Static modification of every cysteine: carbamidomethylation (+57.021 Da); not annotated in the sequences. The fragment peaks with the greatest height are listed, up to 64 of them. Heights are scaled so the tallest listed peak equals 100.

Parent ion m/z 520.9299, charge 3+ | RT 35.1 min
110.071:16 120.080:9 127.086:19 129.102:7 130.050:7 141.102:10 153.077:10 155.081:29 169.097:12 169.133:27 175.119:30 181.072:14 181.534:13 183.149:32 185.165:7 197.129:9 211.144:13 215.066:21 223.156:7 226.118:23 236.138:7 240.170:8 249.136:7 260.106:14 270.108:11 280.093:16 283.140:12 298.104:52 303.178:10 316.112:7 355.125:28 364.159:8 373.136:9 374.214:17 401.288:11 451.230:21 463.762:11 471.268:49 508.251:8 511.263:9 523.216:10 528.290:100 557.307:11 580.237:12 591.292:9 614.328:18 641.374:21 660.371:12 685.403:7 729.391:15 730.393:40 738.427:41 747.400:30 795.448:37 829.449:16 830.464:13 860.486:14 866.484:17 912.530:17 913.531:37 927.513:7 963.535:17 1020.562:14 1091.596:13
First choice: [Formyl]-GETGPAGPAGPIGPAGAR 85% / something else 15%
PTMs: formylation on the N-terminus; Calculated mass: 1559.7692 Da; Mass error: -0.9 ppm; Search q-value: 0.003; Source protein: Collagen alpha-1(I) chain (Col1a1, P11087); Residues the ladder does not order: G1-E2, G16-A17
Interpreted peaks: 127.086: internal GP-CO, 141.102: internal PA-CO, 155.081: internal GP, 169.097: internal PA, 175.119: y1, 183.149: internal PI-CO, 211.144: internal PI, 215.066: b2, 226.118: internal GPA, 236.138: y5++, 283.140: internal GPAG, 298.104: b3-H2O, 303.178: y3, 316.112: b3, 355.125: b4-H2O, 373.136: b4, 374.214: y4, 451.230: internal PAGPAG, 471.268: y5, 511.263: y6-NH3, 523.216: b6-H2O, 528.290: y6, 580.237: b7-H2O, 641.374: y7, 738.427: y8, 795.448: y9, 866.484: y10, 963.535: y11, 1020.562: y12, 1091.596: y13

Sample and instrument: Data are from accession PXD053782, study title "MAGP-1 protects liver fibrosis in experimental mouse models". Species: Mus musculus. Sample details: material: liver extracellular matrix scaffold; genotype: wild type (Mfap2+/+ littermate); treatment: carbon tetrachloride (CCl4) injection; time: 8 weeks of CCl4; extract: decellularized insoluble matrix, in-solution digest. Digested with trypsin. Note that the data were acquired on LTQ Orbitrap Elite with HCD fragmentation.